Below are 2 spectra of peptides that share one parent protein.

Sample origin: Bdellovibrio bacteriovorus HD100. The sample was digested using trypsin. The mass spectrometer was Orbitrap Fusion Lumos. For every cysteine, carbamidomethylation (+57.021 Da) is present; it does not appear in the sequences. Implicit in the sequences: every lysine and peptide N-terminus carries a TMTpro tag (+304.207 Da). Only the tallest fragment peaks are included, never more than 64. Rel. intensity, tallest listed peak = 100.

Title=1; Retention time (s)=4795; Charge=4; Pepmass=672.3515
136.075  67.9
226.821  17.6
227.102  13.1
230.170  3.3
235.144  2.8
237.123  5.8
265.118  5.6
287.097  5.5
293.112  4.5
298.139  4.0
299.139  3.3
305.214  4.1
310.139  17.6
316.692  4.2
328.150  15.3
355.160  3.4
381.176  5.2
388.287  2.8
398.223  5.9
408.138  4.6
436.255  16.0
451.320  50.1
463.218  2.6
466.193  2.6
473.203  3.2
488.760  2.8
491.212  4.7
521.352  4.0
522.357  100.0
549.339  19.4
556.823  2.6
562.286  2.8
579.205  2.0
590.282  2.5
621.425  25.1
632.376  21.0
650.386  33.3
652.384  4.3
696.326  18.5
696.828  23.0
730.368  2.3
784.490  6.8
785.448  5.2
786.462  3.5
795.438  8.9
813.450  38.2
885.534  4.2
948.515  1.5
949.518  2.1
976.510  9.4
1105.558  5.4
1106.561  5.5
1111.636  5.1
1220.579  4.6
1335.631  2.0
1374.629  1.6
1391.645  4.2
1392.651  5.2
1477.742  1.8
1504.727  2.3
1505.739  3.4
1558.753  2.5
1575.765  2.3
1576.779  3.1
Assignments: imm(Y) = 136.075; internal PE = 227.102; internal TY-CO = 237.123; internal TY = 265.118; internal DNG = 287.097; internal YE = 293.112; internal APE = 298.139; tag ion = 305.214; internal PET-H2O = 310.139; internal PET = 328.150; internal YED = 408.138; b1 = 436.255; y1 = 451.320; internal PETY = 491.212; y2 = 522.357; b2 = 549.339; internal PETYV = 590.282; y3 = 621.425; b3-H2O = 632.376; b3 = 650.386; y4 = 784.490; b4-H2O = 795.438; b4 = 813.450; y5 = 885.534; a5 = 948.515; b5 = 976.510; b6 = 1105.558; b6 isotope = 1106.561; y7 = 1111.636; b7 = 1220.579; b9-NH3 = 1374.629; b9 = 1391.645; b9 isotope = 1392.651; b10 = 1504.727; b10 isotope = 1505.739; b11-NH3 = 1558.753; b11 = 1575.765; b11 isotope = 1576.779
Assignment: MITYYEDNGIAPETYVAK (confident)

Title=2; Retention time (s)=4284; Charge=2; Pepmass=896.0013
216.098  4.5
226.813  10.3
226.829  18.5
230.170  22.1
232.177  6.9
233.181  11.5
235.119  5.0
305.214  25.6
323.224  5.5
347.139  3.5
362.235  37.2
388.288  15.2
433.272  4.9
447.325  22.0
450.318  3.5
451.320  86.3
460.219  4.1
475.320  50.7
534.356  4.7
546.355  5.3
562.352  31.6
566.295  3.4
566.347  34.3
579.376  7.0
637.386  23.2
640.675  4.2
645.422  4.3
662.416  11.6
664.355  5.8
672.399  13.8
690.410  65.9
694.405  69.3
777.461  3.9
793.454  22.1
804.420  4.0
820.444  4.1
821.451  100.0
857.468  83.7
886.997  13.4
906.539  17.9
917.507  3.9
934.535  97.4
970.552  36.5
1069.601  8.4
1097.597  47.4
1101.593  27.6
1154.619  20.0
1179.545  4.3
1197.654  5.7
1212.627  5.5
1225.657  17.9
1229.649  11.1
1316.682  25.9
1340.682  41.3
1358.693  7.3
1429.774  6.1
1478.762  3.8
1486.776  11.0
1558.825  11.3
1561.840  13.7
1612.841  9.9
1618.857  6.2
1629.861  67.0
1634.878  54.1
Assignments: internal SQ = 216.098; tag ion = 305.214; internal SQM = 347.139; b1 = 362.235; a2 = 447.325; y1 = 451.320; internal ISQM = 460.219; b2 = 475.320; a3 = 534.356; b3 = 562.352; y2 = 566.347; y3 = 637.386; a4 = 662.416; b4-H2O = 672.399; b4 = 690.410; y4 = 694.405; a5 = 793.454; b5-NH3 = 804.420; b5 = 821.451; y5 = 857.468; prec-H2O++ = 886.997; a6 = 906.539; b6-NH3 = 917.507; b6 = 934.535; y6 = 970.552; a7 = 1069.601; b7 = 1097.597; y7 = 1101.593; b8 = 1154.619; a9 = 1197.654; y8-NH3 = 1212.627; b9 = 1225.657; y8 = 1229.649; y9 = 1316.682; b10 = 1340.682; y10 = 1429.774
Assignment: GISQMIYGADK (confident)

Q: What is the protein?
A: LysM domain-containing protein (Bd0063, Q6MRL4).

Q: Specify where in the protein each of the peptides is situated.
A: GISQMIYGADK (204-214), MITYYEDNGIAPETYVAK (250-267).

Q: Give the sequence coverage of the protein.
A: The covered part amounts to 29 of 459 residues (6%).